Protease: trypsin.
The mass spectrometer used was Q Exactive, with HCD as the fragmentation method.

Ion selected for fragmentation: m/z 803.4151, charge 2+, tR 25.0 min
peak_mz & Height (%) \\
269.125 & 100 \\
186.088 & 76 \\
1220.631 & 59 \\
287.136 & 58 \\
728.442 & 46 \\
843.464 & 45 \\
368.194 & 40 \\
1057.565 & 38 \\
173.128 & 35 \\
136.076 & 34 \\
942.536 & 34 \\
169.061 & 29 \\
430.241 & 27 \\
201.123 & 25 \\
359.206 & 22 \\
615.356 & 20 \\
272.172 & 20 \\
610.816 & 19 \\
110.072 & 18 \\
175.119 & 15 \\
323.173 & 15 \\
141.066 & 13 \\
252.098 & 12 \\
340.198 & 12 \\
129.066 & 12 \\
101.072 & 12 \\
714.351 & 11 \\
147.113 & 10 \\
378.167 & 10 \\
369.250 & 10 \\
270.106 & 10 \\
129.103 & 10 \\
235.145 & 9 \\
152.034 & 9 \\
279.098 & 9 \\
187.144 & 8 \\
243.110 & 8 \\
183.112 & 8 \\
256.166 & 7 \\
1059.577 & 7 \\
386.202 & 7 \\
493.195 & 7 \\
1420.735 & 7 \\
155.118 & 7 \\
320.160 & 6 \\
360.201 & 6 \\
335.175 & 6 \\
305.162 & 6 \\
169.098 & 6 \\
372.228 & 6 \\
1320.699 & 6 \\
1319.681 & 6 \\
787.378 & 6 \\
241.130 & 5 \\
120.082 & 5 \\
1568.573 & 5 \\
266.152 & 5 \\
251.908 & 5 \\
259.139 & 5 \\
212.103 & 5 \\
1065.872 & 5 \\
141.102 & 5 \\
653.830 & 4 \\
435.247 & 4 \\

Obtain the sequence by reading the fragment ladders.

The neutral mass of the precursor (m/z 803.4151, 2+) is 1604.816 Da.

From the C-terminus, the y series, with water plus one proton (19.018) as its origin:
y1 175.119: +156.101 = R
y2 272.172: +97.053 = P
y3 359.206: +87.034 = S
y4 430.241: +71.035 = A
y5 615.356: +185.115 = K(+57.02)
y6 728.442: +113.086 = L/I
y7 843.464: +115.022 = D
y8 942.536: +99.072 = V
y9 1057.565: +115.029 = D
y10 1220.631: +163.066 = Y
y11 1319.681: +99.050 = V
y12 1420.735: +101.054 = T
MH+ - last y ion: 185.09 = maybe A + N, or G + Q; order not shown

Start at 1.007 (a proton) and follow the b series from the N-terminus:
b2 186.088: +185.081 = maybe A + N, or G + Q; order not shown
b3 287.136: +101.048 = T
b4 386.202: +99.066 = V

These steps get as far as <185.081>TVYDVDLK[+57.0215]ASPR, leaving the gaps open. Mass does not tell L from I, so L stands for either.

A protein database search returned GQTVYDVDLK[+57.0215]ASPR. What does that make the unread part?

185.081 Da is GQ, whose residues add up to 185.080.
Peptide mass: 1604.816 Da (calculated).

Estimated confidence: 90%
Peaks accounted for: 175.12 y1; 272.17 y2; 359.21 y3; 430.24 y4; 615.36 y5; 728.44 y6; 843.46 y7; 942.54 y8; 1057.57 y9; 1220.63 y10; 610.82 y10++; 1319.68 y11; 1420.74 y12; 186.09 b2; 287.14 b3; 386.20 b4; 169.06 b2-NH3; 269.13 b3-H2O; 270.11 b3-NH3; 368.19 b4-H2O; 259.14 a3; 173.13 int. TV-CO; 183.11 int. TV-H2O; 201.12 int. TV; 279.10 int. YD; 378.17 int. VYD; 493.20 int. YDVD; 101.07 immonium Q; 136.08 immonium Y